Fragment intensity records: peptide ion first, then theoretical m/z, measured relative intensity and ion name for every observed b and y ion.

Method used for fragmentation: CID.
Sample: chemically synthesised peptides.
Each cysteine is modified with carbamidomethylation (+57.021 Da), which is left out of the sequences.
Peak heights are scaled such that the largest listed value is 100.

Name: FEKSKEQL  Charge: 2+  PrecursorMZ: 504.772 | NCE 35
(260.160 | 4.17) = y2
(277.118 | 27.08) = b2
(310.674 | 4.17) = b5 2+
(366.716 | 41.67) = y6 2+
(375.195 | 2.08) = b6 2+
(389.203 | 4.17) = y3
(405.213 | 6.25) = b3
(431.237 | 22.91) = y7 2+
(439.224 | 29.17) = b7 2+
(492.245 | 16.66) = b4
(517.298 | 6.25) = y4
(604.330 | 56.25) = y5
(620.340 | 12.50) = b5
(732.425 | 100.00) = y6
(749.383 | 8.33) = b6
(861.468 | 6.25) = y7
(877.441 | 2.08) = b7

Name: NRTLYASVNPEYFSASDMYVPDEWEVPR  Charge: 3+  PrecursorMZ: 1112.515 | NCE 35
(371.240 | 2.00) = y3
(500.283 | 1.00) = y4
(514.246 | 2.00) = y8 2+
(648.346 | 2.00) = b5
(686.362 | 5.00) = y5
(719.383 | 3.00) = b6
(778.381 | 1.00) = b13 2+
(815.405 | 3.00) = y6
(821.897 | 1.00) = b14 2+
(847.380 | 1.00) = y14 2+
(857.415 | 2.00) = b15 2+
(900.931 | 1.00) = b16 2+
(905.484 | 8.00) = b8
(930.432 | 3.00) = y7
(958.445 | 7.00) = b17 2+
(964.430 | 2.00) = y16 2+
(1019.527 | 13.00) = b9
(1023.965 | 5.00) = b18 2+
(1027.484 | 100.00) = y8
(1126.553 | 18.99) = y9
(1155.031 | 32.01) = b20 2+
(1159.010 | 2.00) = y19 2+
(1203.557 | 1.00) = b21 2+
(1245.622 | 3.00) = b11
(1289.616 | 13.00) = y10
(1325.592 | 4.00) = b23 2+
(1408.686 | 3.00) = b12
(1420.657 | 5.00) = y11
(1483.153 | 1.00) = b25 2+
(1533.197 | 18.01) = y26 2+
(1535.683 | 2.00) = y12
(1555.754 | 3.00) = b13
(1622.716 | 2.00) = y13

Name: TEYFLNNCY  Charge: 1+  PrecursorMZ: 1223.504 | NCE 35
(342.112 | 3.57) = y2
(394.161 | 4.76) = b3
(456.155 | 7.14) = y3
(541.229 | 9.52) = b4
(570.198 | 47.61) = y4
(654.313 | 15.48) = b5
(683.282 | 63.09) = y5
(768.356 | 27.39) = b6
(830.350 | 70.21) = y6
(882.399 | 55.96) = b7
(993.413 | 94.04) = y7
(1042.430 | 100.00) = b8

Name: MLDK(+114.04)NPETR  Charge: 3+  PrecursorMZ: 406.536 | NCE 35
(175.119 | 2.00) = y1
(245.132 | 12.00) = b2
(251.635 | 100.00) = y4 2+
(276.167 | 20.00) = y2
(308.656 | 2.00) = y5 2+
(358.673 | 22.00) = b5 2+
(360.159 | 7.00) = b3
(429.725 | 9.00) = y6 2+
(471.721 | 8.00) = b7 2+
(487.239 | 58.01) = y7 2+
(502.262 | 56.01) = y4
(522.245 | 1.00) = b8 2+
(543.781 | 35.01) = y8 2+
(602.297 | 3.00) = b4
(616.305 | 3.00) = y5
(716.340 | 18.01) = b5

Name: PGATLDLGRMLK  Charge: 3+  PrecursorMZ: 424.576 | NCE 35
(147.113 | 3.00) = y1
(155.081 | 4.00) = b2
(226.119 | 3.00) = b3
(327.166 | 2.00) = b4
(359.226 | 100.00) = y6 2+
(416.739 | 2.00) = y7 2+
(440.250 | 3.00) = b5
(441.246 | 8.00) = b9 2+
(473.281 | 4.00) = y8 2+
(506.766 | 7.00) = b10 2+
(523.805 | 10.00) = y9 2+
(555.277 | 28.00) = b6
(559.324 | 13.00) = y10 2+
(563.308 | 3.00) = b11 2+
(587.834 | 50.98) = y11 2+
(604.360 | 6.00) = y5
(717.444 | 3.00) = y6
(832.471 | 2.00) = y7
(1012.524 | 1.00) = b10

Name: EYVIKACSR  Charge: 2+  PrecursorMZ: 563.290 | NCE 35
(175.119 | 2.00) = y1
(247.113 | 10.00) = y4 2+
(262.151 | 3.00) = y2
(293.113 | 31.01) = b2
(311.160 | 8.00) = y5 2+
(367.703 | 13.00) = y6 2+
(392.182 | 37.99) = b3
(417.237 | 45.00) = y7 2+
(422.182 | 26.00) = y3
(476.234 | 2.00) = b8 2+
(493.219 | 97.02) = y4
(498.768 | 58.01) = y8 2+
(505.266 | 11.00) = b4
(621.314 | 100.00) = y5
(633.361 | 1.00) = b5
(704.398 | 7.00) = b6
(734.398 | 79.00) = y6
(833.466 | 26.00) = y7
(864.428 | 2.00) = b7
(951.460 | 3.00) = b8